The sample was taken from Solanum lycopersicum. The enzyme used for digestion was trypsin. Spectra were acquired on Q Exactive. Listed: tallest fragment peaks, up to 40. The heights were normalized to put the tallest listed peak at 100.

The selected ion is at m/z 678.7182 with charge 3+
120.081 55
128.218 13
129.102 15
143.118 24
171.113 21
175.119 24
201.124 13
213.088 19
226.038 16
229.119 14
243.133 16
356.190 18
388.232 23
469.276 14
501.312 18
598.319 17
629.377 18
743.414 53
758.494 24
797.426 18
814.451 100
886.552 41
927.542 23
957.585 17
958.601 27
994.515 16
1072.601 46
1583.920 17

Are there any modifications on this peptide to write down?
No.

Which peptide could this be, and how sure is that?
{"AGLNIEIAPDLIANQLNVR": 0.99}

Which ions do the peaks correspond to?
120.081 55 n/a
128.218 13 n/a
129.102 15 n/a
143.118 24 int. GL-CO
171.113 21 int. GL
175.119 24 y1
201.124 13 int. DL-CO
213.088 19 int. PD
226.038 16 n/a
229.119 14 int. DL
243.133 16 int. IE
356.190 18 b4
388.232 23 y3
469.276 14 b5
501.312 18 y4
598.319 17 b6
629.377 18 y5
743.414 53 y6
758.494 24 n/a
797.426 18 y7-NH3
814.451 100 y7
886.552 41 n/a
927.542 23 y8
957.585 17 n/a
958.601 27 n/a
994.515 16 b10
1072.601 46 n/a
1583.920 17 n/a

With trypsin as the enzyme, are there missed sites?
No.

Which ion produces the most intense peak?
Ion y7 is the peak at m/z 814.451: the last 7 residues (ANQLNVR), charge 1+.

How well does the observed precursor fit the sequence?
The theoretical m/z is 678.7163, which gives an error of +2.9 ppm.

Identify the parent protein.
PDZ domain-containing protein (LOC101267480, A0A3Q7FLG3), residues 362 to 380.